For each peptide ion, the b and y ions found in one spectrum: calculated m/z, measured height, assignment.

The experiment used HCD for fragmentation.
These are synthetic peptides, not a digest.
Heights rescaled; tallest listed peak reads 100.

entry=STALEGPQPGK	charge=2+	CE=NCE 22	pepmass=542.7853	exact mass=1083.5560
Peak m/z | Rel. Int. [%] | assignment
----- | ----- | -----
147.11 | 15 | y1
189.09 | 26 | b2
204.13 | 9 | y2
260.12 | 31 | b3
301.19 | 89 | y3
373.21 | 30 | b4
448.75 | 40 | y9++
583.32 | 100 | y6
712.36 | 81 | y7
784.38 | 35 | b8
825.45 | 25 | y8
896.48 | 40 | y9
$$$$

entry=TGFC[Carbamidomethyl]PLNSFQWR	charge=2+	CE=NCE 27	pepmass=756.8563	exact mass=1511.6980
Peak m/z | Rel. Int. [%] | assignment
----- | ----- | -----
159.08 | 5 | b2
175.12 | 58 | y1
306.14 | 20 | b3
361.20 | 11 | y2
466.18 | 21 | b4
524.27 | 14 | y8++
604.29 | 34 | y9++
723.36 | 11 | y5
837.40 | 19 | y6
1047.54 | 100 | y8
1207.57 | 16 | y9
$$$$

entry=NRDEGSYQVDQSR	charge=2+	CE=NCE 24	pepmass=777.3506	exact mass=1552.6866
Peak m/z | Rel. Int. [%] | assignment
----- | ----- | -----
175.12 | 4 | y1
271.15 | 6 | b2
386.18 | 18 | b3
390.21 | 100 | y3
505.24 | 6 | y4
515.22 | 15 | b4
572.24 | 4 | b5
732.36 | 6 | y6
822.34 | 3 | b7
950.40 | 6 | b8
1039.48 | 22 | y9
1049.46 | 4 | b9
1164.49 | 80 | b10
1168.52 | 16 | y10
1283.55 | 13 | y11
1379.58 | 5 | b12
$$$$

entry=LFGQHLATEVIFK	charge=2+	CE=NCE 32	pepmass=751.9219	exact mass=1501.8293
Peak m/z | Rel. Int. [%] | assignment
----- | ----- | -----
147.11 | 45 | y1
261.16 | 27 | b2
294.18 | 100 | y2
318.18 | 6 | b3
407.27 | 24 | y3
446.24 | 6 | b4
499.26 | 10 | b9++
506.33 | 13 | y4
529.31 | 27 | y9++
548.79 | 4 | b10++
583.30 | 29 | b5
593.33 | 2 | y10++
605.33 | 1 | b11++
621.85 | 20 | y11++
635.38 | 4 | y5
695.38 | 21 | y12++
696.38 | 40 | b6
736.42 | 13 | y6
767.42 | 19 | b7
807.46 | 38 | y7
868.47 | 9 | b8
920.55 | 34 | y8
997.51 | 38 | b9
1057.60 | 26 | y9
1096.58 | 56 | b10
1185.66 | 2 | y10
1209.66 | 25 | b11
1242.68 | 12 | y11
1356.73 | 4 | b12
$$$$

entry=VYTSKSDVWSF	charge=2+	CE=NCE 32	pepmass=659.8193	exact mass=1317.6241
Peak m/z | Rel. Int. [%] | assignment
----- | ----- | -----
166.09 | 91 | y1
253.12 | 100 | y2
263.14 | 50 | b2
364.19 | 8 | b3
439.20 | 7 | y3
451.22 | 3 | b4
577.28 | 5 | b10++
579.31 | 7 | b5
666.35 | 5 | b6
781.37 | 32 | b7
868.42 | 9 | y7
880.44 | 34 | b8
955.45 | 13 | y8
1056.50 | 43 | y9
1066.52 | 15 | b9
1153.55 | 4 | b10
1219.56 | 5 | y10
$$$$

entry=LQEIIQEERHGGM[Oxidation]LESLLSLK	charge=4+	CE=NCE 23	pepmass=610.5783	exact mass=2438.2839
Peak m/z | Rel. Int. [%] | assignment
----- | ----- | -----
147.11 | 6 | y1
242.15 | 25 | b2
260.20 | 2 | y2
347.23 | 2 | y3
371.19 | 5 | b3
460.31 | 3 | y4
484.28 | 3 | b4
486.27 | 1 | y13+++
513.25 | 3 | b13+++
525.30 | 1 | y9++
529.28 | 26 | y14+++
550.95 | 2 | b14+++
593.96 | 5 | b15+++
614.98 | 2 | y16+++
622.97 | 2 | b16+++
638.84 | 2 | b10++
650.85 | 2 | y12++
652.68 | 9 | y17+++
660.43 | 7 | y6
690.37 | 13 | y18+++
727.37 | 9 | b19+++
733.39 | 100 | y19+++
769.38 | 3 | b13++
776.07 | 24 | y20+++
789.47 | 2 | y7
793.42 | 4 | y14++
825.92 | 2 | b14++
857.94 | 3 | y15++
921.97 | 2 | y16++
978.51 | 5 | y17++
$$$$

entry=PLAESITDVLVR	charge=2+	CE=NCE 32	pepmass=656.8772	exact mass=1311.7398
Peak m/z | Rel. Int. [%] | assignment
----- | ----- | -----
175.12 | 28 | y1
211.14 | 79 | b2
282.18 | 36 | b3
411.22 | 19 | b4
486.34 | 23 | y4
498.26 | 10 | b5
702.41 | 28 | y6
815.50 | 18 | y7
902.53 | 56 | y8
1031.57 | 38 | y9
1102.61 | 100 | y10
1215.69 | 21 | y11
$$$$

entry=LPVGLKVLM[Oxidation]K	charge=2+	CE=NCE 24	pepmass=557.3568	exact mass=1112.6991
Peak m/z | Rel. Int. [%] | assignment
----- | ----- | -----
147.11 | 7 | y1
211.14 | 16 | b2
294.15 | 5 | y2
310.21 | 9 | b3
367.23 | 4 | b4
402.75 | 1 | y7++
407.23 | 3 | y3
452.29 | 16 | y8++
480.32 | 4 | b5
484.30 | 4 | b9++
500.81 | 100 | y9++
506.30 | 5 | y4
608.41 | 5 | b6
634.40 | 8 | y5
707.48 | 2 | b7
747.48 | 4 | y6
804.50 | 23 | y7
820.57 | 4 | b8
903.57 | 21 | y8
967.60 | 7 | b9
1000.62 | 3 | y9
$$$$

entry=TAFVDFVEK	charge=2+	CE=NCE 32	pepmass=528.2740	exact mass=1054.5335
Peak m/z | Rel. Int. [%] | assignment
----- | ----- | -----
147.11 | 9 | y1
173.09 | 100 | b2
276.16 | 25 | y2
320.16 | 18 | b3
368.70 | 1 | y6++
375.22 | 19 | y3
419.23 | 1 | b4
442.23 | 7 | y7++
477.75 | 1 | y8++
522.29 | 24 | y4
534.26 | 1 | b5
637.32 | 54 | y5
681.32 | 1 | b6
736.39 | 47 | y6
883.46 | 78 | y7
954.49 | 8 | y8
$$$$

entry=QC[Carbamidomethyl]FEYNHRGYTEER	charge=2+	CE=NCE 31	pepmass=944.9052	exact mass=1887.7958
Peak m/z | Rel. Int. [%] | assignment
----- | ----- | -----
175.12 | 58 | y1
304.16 | 100 | y2
534.25 | 8 | y4
662.81 | 52 | y10++
754.34 | 34 | y6
800.86 | 7 | y12++
857.85 | 6 | b13++
1135.47 | 7 | b8
1585.65 | 35 | b12
1714.69 | 19 | b13
$$$$

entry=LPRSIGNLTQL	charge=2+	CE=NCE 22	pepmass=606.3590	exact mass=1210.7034
Peak m/z | Rel. Int. [%] | assignment
----- | ----- | -----
132.10 | 3 | y1
260.16 | 49 | y2
361.21 | 24 | y3
367.25 | 3 | b3
369.72 | 3 | b7++
426.26 | 15 | b8++
454.28 | 6 | b4
474.29 | 5 | y4
476.78 | 20 | b9++
540.81 | 100 | b10++
549.82 | 13 | y10++
567.36 | 9 | b5
588.34 | 3 | y5
624.38 | 3 | b6
645.36 | 3 | y6
738.43 | 19 | b7
845.47 | 2 | y8
851.51 | 57 | b8
952.56 | 89 | b9
1001.57 | 3 | y9
1080.62 | 8 | b10
1098.63 | 3 | y10
$$$$

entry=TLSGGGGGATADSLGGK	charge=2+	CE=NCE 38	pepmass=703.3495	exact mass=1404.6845
Peak m/z | Rel. Int. [%] | assignment
----- | ----- | -----
147.11 | 22 | y1
204.13 | 35 | y2
215.14 | 100 | b2
261.16 | 98 | y3
302.17 | 10 | b3
374.24 | 42 | y4
461.27 | 96 | y5
576.30 | 57 | y6
587.28 | 11 | b8
647.34 | 75 | y7
748.38 | 80 | y8
819.42 | 33 | y9
876.44 | 40 | y10
933.46 | 33 | y11
990.49 | 27 | y12
1047.51 | 22 | y13
1104.53 | 26 | y14
1191.56 | 53 | y15
$$$$